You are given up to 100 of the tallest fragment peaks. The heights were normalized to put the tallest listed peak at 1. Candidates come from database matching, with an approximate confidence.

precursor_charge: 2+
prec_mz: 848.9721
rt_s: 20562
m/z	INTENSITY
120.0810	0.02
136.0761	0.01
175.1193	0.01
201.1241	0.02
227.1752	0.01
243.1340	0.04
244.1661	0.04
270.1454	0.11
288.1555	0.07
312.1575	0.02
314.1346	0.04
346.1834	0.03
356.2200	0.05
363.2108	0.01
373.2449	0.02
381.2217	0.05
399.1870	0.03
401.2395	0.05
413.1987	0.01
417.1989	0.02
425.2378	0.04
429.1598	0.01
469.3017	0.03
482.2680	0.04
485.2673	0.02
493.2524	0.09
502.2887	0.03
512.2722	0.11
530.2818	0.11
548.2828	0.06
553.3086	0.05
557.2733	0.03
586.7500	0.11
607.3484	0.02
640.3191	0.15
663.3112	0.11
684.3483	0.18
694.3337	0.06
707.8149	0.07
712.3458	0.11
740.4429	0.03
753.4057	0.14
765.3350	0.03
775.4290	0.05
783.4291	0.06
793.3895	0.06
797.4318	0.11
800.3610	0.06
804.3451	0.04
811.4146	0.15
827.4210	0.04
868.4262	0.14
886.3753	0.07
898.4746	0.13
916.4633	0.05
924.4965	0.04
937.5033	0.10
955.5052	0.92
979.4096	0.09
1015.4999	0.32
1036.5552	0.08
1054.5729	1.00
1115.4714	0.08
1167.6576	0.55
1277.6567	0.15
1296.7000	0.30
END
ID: SSLLEIVGTLMATHPK (confident)
Molecular formula: C75H129N19O23S
Mass error: +3.9 ppm
Intensity explained: 61%
Cleavages seen: 12 of 15
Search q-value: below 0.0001
Taxon: Toxoplasma gondii
Observed mass: 1695.930 Da
Residues the ladder does not order: S1-L3, P15-K16
Explained peaks: 1054.5729 (y10), 955.5052 (y9), 1167.6576 (y11), 1296.7000 (y12), 684.3483 (y6), 898.4746 (y8), 512.2722 (b5-H2O), 530.2818 (b5), 270.1454 (b3-H2O), 797.4318 (y7), 937.5033 (y9-H2O), 1036.5552 (y10-H2O), 288.1555 (b3), 381.2217 (y3), 401.2395 (b4), 356.2200 (LLE internal), 553.3086 (y5), 244.1661 (y2), 243.1340 (LE internal), 482.2680 (y4), 502.2887 (a5), 469.3017 (LLEI internal), 373.2449 (a4), 201.1241 (SL internal), 227.1752 (LL internal), 363.2108 (y3-H2O)

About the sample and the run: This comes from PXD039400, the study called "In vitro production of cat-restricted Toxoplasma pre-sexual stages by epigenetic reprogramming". The study's record names Homo sapiens and Toxoplasma gondii RH. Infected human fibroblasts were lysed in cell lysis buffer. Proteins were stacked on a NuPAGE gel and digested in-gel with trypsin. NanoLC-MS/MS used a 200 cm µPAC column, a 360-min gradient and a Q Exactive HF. Experimental condition: strain: RH AP2XII-1 mAID / AP2XI-2 mAID; material: infected human foreskin fibroblast cells; genotype: AP2XII-1 and AP2XI-2 conditional double knockdown (auxin-inducible degron); treatment: indole-3-acetic acid (AP2 depletion); time: 48 h; medium: DMEM with 10% fetal bovine serum. Digestion protease: trypsin. Acquisition was done on Q Exactive HF.